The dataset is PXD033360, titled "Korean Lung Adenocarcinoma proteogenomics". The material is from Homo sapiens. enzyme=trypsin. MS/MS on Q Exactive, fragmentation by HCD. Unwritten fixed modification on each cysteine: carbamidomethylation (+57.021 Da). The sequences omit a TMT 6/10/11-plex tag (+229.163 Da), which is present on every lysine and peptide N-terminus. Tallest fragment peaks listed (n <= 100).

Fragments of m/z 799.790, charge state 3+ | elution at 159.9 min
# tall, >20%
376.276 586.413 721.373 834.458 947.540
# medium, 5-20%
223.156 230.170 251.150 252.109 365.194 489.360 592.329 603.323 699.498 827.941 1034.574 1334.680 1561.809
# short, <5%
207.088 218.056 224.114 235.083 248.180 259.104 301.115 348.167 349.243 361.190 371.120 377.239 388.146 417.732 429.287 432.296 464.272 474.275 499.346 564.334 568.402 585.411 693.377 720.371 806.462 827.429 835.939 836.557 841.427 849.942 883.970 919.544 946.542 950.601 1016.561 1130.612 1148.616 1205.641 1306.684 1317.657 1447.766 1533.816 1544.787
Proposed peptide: FSQELLSNGELNHLPLK (99%)
Calculated mass: 2396.3469 Da | Explained intensity: 87% | Backbone bonds with an ion: 16 of 16 | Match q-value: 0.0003 | Taxon: Homo sapiens | Observed mass: 2396.348 Da
Peaks accounted for: 223.16 (int HL-CO), 224.11 (int NH-CO), 230.17 (cleaved tag), 251.15 (int HL), 252.11 (int NH), 259.10 (int SNG), 301.12 (int NGE), 349.24 (a1), 365.19 (int LNH), 376.28 (y1), 377.24 (b1), 388.15 (int SNGE), 464.27 (b2), 489.36 (y2), 564.33 (a3), 568.40 (y3-H2O), 586.41 (y3), 592.33 (b3), 693.38 (a4), 699.50 (y4), 721.37 (b4), 806.46 (a5), 834.46 (b5), 836.56 (y5), 841.43 (b13-NH3 2+), 849.94 (b13 2+), 919.54 (a6), 947.54 (b6), 950.60 (y6), 1016.56 (b7-H2O), 1034.57 (b7), 1130.61 (b8-H2O), 1148.62 (b8), 1205.64 (b9), 1306.68 (a10), 1317.66 (b10-NH3), 1334.68 (b10), 1447.77 (b11), 1533.82 (a12), 1544.79 (b12-NH3), 1561.81 (b12)